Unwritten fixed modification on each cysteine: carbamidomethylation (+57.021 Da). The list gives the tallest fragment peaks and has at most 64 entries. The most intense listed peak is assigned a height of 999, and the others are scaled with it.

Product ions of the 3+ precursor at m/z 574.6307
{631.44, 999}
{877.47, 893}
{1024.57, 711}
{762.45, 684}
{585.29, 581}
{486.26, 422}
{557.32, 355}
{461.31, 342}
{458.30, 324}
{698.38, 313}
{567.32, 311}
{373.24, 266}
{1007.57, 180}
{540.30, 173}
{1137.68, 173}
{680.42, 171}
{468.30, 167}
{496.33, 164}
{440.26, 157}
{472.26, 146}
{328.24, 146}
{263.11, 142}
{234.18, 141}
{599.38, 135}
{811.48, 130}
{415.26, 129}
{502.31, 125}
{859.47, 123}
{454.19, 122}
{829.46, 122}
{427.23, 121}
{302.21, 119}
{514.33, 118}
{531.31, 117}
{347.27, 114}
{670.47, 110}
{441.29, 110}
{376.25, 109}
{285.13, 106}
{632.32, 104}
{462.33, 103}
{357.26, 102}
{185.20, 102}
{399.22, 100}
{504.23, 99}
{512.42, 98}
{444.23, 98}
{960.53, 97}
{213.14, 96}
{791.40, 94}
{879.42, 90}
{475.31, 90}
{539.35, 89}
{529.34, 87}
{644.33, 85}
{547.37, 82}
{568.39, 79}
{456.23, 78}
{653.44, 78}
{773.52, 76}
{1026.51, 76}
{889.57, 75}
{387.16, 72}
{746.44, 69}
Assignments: 234.18 (y2), 347.27 (y3), 461.31 (y4), 631.44 (y6), 762.45 (y7), 877.47 (y8), 1024.57 (y9), 1137.68 (y10), 373.24 (b4), 486.26 (b5), 585.29 (b6), 698.38 (b7), 960.53 (b9), 859.47 (y8-H2O), 1007.57 (y9-NH3), 468.30 (b5-H2O), 567.32 (b6-H2O), 680.42 (b7-H2O), 458.30 (a5), 557.32 (y5-NH3 or a6), 462.33 (y4 isotope), 568.39 (b6-H2O isotope), 632.32 (y6 isotope)
Peptide candidates:
#1 AGEDIVIFDMGLNLSK (confidence 99%)
Precursor error: -0.2 ppm
Cleavages seen: 10 of 15
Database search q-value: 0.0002
Precursor neutral mass: 1720.870 Da

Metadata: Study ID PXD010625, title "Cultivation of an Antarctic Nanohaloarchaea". Proteolysis: trypsin. Mass spectrometer: Orbitrap Fusion Lumos. Fragment tolerance: 0.5 m/z.